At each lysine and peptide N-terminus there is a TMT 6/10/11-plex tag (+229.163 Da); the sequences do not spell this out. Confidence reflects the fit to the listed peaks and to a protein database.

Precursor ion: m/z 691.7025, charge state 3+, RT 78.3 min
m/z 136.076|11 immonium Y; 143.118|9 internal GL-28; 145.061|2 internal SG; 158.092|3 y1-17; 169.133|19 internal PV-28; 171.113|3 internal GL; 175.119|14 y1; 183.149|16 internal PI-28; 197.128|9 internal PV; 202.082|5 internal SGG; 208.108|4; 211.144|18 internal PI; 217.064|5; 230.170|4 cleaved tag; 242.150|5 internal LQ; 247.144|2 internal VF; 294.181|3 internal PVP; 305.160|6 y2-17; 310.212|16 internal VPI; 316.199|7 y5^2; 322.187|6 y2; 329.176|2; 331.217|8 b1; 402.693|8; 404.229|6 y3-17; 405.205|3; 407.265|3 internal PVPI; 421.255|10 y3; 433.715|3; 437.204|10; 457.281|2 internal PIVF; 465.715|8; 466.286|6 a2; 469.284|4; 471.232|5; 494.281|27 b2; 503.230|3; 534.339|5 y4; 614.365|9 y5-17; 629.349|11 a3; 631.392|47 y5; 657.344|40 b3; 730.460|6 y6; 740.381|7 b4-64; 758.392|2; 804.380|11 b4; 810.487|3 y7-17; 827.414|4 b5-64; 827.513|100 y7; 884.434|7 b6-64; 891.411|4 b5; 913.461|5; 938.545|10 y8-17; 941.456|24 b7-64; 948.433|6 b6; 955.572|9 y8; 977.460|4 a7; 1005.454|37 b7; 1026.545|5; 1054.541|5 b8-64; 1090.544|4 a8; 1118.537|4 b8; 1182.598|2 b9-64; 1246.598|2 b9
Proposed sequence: TYYM(ox)SGGLQPVPIVFR (very strong)
Mods: oxidation on M4
Molecular formula: C94[13C]4H150N21[15N]O25S
Theoretical neutral mass: 2072.0968 Da
Explained intensity: 90%
Bonds covered: 15 of 15
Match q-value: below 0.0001
Observed mass: 2072.086 Da

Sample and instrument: The sample analysed here came from Equus caballus. Conditions of this sample: strain: Warmblood; material: gluteus medius muscle; mixed groups: myofibrillar myopathy and control horses in one TMT10 set; extract: RIPA buffer protein extract, tryptic peptides. Proteins were subjected to digestion with trypsin. Tandem mass spectra were obtained on Q Exactive HF.